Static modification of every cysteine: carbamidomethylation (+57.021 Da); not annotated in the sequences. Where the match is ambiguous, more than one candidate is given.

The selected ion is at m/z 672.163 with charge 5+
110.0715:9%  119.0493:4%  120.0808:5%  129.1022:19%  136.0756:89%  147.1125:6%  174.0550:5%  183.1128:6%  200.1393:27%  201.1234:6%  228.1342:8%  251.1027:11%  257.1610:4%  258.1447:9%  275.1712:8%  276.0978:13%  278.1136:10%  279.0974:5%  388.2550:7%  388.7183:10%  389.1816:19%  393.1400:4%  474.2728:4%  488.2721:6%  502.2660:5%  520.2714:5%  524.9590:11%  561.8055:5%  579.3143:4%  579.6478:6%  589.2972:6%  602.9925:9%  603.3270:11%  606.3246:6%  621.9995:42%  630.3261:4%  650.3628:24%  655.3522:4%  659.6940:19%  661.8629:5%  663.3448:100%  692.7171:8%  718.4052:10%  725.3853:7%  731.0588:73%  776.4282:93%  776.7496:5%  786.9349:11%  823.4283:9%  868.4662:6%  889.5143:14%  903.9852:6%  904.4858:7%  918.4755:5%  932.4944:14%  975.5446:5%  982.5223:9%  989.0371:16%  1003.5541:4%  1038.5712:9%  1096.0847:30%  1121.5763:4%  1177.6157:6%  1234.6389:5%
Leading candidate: NIKGKPEAHFSLIHYAGIVDYNIIGW(diox)LQK
Conf.: very likely, 90%
Other contenders: none found
Modifications: dioxidation on W26
Elemental formula: C157H238N40O42
Theoretical neutral mass: 3355.7717 Da
Species: Homo sapiens
Fragment annotation: 147.11 [y1 +K], 275.17 [y2 +Q], 388.26 [y3 +L], 606.32 [y4 +W(diox)], 663.34 [y5 +G], 776.43 [y6 +I], 388.72 [y6++], 889.51 [y7 +I], 1003.55 [y8 +N], 228.13 [b2 +NI], 975.54 [b9], 488.27 [b9++], 561.81 [b10++ +F], 661.86 [b12++ +SL], 718.41 [b13++ +I], 786.93 [b14++ +H], 524.96 [b14+++], 868.47 [b15++ +Y], 579.31 [b15+++], 903.99 [b16++ +A], 602.99 [b16+++], 932.49 [b17++ +G], 622.00 [b17+++], 989.04 [b18++ +I], 659.69 [b18+++], 1038.57 [b19++ +V], 692.72 [b19+++], 1096.08 [b20++ +D], 731.06 [b20+++], 1177.62 [b21++ +Y], 1234.64 [b22++ +N], 823.43 [b22+++], 129.10 [y1-H2O], 257.16 [y2-H2O], 258.14 [y2-NH3], 589.30 [y4-NH3], 200.14 [a2], 183.11 [internal-SL-H2O], 201.12 [internal-SL], 251.10 [internal-DY-CO], 276.10 [internal-GW(diox)], 278.11 [internal-YN], 279.10 [internal-DY], 389.18 [internal-IGW(diox)], 393.14 [internal-DYN], 502.27 [internal-IIGW(diox)], 110.07 [Imm-H], 120.08 [Imm-F], 136.08 [Imm-Y], 579.65 [b15+++ iso1], 603.33 [b16+++ iso1], 904.49 [b16++ iso1]

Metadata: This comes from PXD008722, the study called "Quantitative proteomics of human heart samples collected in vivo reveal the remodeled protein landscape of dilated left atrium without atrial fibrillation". Sampled organism(s): Homo sapiens. Digested with trypsin. The mass spectrometer used was Q Exactive, with HCD as the fragmentation method.